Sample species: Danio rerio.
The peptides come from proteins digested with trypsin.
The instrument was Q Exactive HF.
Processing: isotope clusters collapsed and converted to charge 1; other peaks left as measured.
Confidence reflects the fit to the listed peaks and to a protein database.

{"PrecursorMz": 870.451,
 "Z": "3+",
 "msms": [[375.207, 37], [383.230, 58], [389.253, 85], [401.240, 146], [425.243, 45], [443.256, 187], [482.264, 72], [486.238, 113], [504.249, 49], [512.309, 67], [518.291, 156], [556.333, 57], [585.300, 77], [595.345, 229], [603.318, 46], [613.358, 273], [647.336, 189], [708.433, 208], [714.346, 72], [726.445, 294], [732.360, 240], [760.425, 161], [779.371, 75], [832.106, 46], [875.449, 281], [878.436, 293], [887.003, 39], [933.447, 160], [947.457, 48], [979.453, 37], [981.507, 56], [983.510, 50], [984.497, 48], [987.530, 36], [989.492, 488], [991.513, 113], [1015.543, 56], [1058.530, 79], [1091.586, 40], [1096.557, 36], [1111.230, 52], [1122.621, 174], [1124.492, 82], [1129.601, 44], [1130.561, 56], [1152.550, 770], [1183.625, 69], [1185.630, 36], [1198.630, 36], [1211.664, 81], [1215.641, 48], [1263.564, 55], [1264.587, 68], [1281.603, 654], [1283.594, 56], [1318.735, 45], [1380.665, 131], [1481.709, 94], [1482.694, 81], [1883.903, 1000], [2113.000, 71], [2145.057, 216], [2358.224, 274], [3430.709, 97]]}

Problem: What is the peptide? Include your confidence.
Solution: TILDIGIPTGFTVEYNDLEELTR
Confidence: confident, 99%

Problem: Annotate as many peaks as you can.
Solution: y3 (389.25); y4 (518.29); y5 (647.34); y6 (760.43); y7 (875.45); y8 (989.49); y9 (1152.55); y10 (1281.60); y11 (1380.67); y12 (1481.71); y16 (1883.90); b4 (443.26); b5 (556.33); b6 (613.36); b7 (726.45); y8-H2O^2 (486.24); y10-H2O (1263.56); y10-NH3 (1264.59); y12-H2O^2 (732.36); y16-H2O^2 (933.45); b4-H2O (425.24); b6-H2O (595.35); b7-H2O (708.43); b12-H2O (1211.66); internal PTGFT (504.25); internal PTGFTV (603.32)

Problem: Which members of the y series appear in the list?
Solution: y3, y4, y5, y6, y7, y8, y9, y10, y11, y12 and y16.

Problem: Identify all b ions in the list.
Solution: b4, b5, b6 and b7.